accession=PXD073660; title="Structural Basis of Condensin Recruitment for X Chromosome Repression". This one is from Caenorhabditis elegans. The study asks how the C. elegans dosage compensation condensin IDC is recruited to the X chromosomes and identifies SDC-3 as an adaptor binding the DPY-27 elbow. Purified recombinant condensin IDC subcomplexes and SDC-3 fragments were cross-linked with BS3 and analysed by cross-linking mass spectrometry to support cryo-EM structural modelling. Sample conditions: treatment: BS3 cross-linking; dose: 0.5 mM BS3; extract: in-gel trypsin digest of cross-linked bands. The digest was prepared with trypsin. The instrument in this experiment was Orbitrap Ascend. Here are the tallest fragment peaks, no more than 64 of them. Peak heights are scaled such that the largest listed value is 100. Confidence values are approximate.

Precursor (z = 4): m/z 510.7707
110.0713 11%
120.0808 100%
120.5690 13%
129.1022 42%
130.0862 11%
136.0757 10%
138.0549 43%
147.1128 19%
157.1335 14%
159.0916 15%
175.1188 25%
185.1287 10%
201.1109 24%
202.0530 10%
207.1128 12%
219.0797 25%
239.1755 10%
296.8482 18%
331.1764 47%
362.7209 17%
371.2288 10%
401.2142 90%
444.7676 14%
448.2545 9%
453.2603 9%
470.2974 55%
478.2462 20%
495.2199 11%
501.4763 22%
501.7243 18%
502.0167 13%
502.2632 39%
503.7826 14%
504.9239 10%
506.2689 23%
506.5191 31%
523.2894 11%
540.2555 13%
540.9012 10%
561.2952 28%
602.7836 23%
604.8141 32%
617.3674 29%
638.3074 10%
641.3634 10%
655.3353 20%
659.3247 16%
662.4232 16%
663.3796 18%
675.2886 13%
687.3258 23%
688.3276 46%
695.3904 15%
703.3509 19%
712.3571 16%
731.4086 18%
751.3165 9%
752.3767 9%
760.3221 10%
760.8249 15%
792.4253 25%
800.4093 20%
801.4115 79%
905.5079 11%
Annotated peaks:
  120.0808 Imm-F
  129.1022 y1-H2O
  130.0862 y1-NH3
  147.1128 y1
  159.0916 Imm-W
  331.1764 y2-H2O
  371.2288 b3
  448.2545 y3
  453.2603 y7++
  470.2974 b4
  503.7826 y8++
  506.2689 precursor-H2O++++
  506.5191 precursor-NH3++++
  561.2952 y9++
  604.8141 y10++
  617.3674 b5
  655.3353 y11++
  663.3796 y5
  703.3509 y12-H2O++
  712.3571 y12++
  731.4086 b6
  792.4253 y6
  905.5079 y7
Best hit: KLEVFNTSDTLESKVW(+15.99)K
How sure: more likely than not, 75%
Observed mass: 2039.054 Da